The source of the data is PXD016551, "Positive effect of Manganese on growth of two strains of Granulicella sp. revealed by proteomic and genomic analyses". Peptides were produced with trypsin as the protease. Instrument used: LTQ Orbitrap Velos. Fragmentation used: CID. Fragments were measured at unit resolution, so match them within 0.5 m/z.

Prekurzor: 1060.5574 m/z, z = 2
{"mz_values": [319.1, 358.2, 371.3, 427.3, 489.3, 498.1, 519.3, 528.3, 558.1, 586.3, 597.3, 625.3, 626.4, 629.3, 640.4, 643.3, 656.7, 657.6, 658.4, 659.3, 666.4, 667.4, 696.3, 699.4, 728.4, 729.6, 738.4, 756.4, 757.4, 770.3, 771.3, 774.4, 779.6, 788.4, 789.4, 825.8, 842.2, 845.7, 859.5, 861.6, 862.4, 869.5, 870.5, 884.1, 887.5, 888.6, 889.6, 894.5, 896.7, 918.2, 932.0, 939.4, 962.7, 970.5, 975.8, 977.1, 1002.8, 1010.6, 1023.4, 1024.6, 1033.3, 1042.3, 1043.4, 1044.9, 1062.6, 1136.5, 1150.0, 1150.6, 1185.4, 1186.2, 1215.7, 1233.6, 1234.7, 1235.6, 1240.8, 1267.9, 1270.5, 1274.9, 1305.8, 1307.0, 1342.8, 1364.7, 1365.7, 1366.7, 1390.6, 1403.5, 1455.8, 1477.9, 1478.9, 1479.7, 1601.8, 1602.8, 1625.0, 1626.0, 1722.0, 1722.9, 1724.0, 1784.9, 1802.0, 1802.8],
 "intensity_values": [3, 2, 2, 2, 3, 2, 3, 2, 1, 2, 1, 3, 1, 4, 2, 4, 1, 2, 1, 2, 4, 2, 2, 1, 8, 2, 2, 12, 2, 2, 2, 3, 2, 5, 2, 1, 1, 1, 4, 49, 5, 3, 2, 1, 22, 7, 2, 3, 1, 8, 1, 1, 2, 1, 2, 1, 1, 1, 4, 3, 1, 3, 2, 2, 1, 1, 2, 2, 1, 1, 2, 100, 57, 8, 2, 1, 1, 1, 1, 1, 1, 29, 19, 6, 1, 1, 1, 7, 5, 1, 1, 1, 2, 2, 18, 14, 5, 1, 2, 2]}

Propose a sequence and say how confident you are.
AVDLPFLMPIEDIFSISGR - very high

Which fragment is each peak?
319.1 y3 +SGR
519.3 y5 +SI
666.4 y6 +F
894.5 y8 +DI
1023.4 y9 +E
1233.6 y11 +PI
1364.7 y12 +M
1477.9 y13 +L
1722.0 y15 +PF
861.6 y15^2+
918.2 y16^2+ +L
643.3 b6
756.4 b7 +L
887.5 b8 +M
625.3 b6-18
869.5 b8-18
728.4 a7
859.5 a8
626.4 b6-18 13C
667.4 y6 13C
757.4 b7 13C
870.5 b8-18 13C
888.6 b8 13C
1234.7 y11 13C
1365.7 y12 13C
1478.9 y13 13C
1722.9 y15 13C

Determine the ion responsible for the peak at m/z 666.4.
mz=666.4; ion=y6; description=the last 6 residues (FSISGR), charge 1+

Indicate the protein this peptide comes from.
Elongation factor Tu (tuf, A0A7W7ZAR6, Granulicella aggregans), residues 207 to 225.

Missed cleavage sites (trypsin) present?
It has none.